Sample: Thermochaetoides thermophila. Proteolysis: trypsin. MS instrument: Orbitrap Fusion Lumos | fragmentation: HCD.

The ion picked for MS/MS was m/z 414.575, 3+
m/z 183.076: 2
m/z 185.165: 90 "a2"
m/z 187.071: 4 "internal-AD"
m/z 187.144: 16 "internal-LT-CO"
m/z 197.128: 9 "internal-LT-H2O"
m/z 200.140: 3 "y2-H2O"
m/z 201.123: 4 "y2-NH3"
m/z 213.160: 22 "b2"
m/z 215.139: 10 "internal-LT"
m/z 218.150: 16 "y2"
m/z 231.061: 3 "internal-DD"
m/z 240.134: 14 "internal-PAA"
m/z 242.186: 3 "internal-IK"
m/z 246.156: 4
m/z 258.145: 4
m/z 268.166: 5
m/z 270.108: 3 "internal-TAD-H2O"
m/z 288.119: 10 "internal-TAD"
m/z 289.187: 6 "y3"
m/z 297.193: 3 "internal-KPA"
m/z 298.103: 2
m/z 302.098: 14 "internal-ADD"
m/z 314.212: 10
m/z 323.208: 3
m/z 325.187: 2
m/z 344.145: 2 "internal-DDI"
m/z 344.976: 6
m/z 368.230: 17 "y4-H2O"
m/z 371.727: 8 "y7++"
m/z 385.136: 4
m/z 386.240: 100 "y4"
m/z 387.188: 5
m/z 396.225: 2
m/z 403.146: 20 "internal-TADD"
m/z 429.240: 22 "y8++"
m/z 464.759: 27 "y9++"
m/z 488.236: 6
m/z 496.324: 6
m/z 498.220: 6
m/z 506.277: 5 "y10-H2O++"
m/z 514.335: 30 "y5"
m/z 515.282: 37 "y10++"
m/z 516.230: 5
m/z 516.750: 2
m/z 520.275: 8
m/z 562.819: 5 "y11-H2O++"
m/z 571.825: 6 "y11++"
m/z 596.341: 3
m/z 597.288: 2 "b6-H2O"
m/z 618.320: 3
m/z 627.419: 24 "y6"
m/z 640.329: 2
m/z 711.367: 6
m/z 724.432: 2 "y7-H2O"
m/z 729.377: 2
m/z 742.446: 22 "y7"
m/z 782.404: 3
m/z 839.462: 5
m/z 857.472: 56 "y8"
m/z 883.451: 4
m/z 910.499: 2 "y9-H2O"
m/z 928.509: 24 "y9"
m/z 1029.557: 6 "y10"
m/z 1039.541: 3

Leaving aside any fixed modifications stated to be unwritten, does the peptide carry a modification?
No reportable modification.

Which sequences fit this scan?
1. VLTADDIKPAAK	0.99